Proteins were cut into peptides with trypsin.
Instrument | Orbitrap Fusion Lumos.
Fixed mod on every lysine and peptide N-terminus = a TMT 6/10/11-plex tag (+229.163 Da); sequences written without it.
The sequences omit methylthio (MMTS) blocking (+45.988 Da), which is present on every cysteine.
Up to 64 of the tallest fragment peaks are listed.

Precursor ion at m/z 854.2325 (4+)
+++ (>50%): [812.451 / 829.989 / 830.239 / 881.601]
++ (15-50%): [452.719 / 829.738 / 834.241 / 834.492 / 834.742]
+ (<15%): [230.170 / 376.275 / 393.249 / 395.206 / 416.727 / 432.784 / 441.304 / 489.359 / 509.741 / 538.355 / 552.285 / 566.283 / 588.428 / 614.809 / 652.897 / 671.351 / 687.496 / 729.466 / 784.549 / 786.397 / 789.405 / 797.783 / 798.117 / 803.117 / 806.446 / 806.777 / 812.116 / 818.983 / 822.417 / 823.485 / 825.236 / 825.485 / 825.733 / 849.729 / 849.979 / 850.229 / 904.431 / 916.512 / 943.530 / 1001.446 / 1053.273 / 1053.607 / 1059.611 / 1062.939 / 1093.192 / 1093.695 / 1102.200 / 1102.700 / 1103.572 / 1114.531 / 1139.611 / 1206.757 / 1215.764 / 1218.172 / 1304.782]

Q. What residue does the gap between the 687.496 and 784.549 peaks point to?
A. The difference is 97.053, which corresponds to proline (P), residue mass 97.053.

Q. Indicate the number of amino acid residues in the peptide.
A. Residue count: 24.

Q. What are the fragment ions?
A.
829.989	precursor-H3PO4 4+ 13C
830.239	precursor-H3PO4 4+ 13C2
881.601	y6
829.738	precursor-H3PO4 4+
452.719	b6 2+
376.275	y1
230.170	cleaved tag
588.428	y3
489.359	y2
509.741	b7 2+
1218.172	b18-H3PO4 2+
850.229	precursor-NH3 4+ 13C
1093.695	y16-H3PO4 2+ 13C
784.549	y5
441.304	y6 2+
904.431	b6
566.283	b8 2+
395.206	b5 2+
1093.192	y16-H3PO4 2+
614.809	b9 2+
849.979	precursor-NH3 4+
1001.446	b7-NH3
393.249	int PPVV
786.397	b12 2+
1206.757	y18-H3PO4 2+
687.496	y4
849.729	precursor-H2O 4+
671.351	b10 2+
789.405	b5
1114.531	b8-NH3

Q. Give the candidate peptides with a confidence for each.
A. SSNRDDNLPLTEAVRPKT[+79.9663]PPVVIK
Assignment confidence: 95%

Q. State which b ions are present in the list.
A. b5, b6, b7, b8, b9, b10 and b12.